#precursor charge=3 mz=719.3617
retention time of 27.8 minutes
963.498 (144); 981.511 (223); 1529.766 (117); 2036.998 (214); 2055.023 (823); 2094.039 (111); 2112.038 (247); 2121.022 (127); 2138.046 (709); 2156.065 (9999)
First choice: GPGTASRPSSSRSYVTTSTRT, weak
Peak annotations: y14 = 1529.766 | b20 = 2036.998 | parent = 2156.065

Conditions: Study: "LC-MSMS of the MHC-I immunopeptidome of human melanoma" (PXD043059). The sample analysed here came from Homo sapiens. Experimental condition: extract: MHC class I immunoprecipitated peptides. Prep note: protease digestion skipped. Source instrument: orbitrap.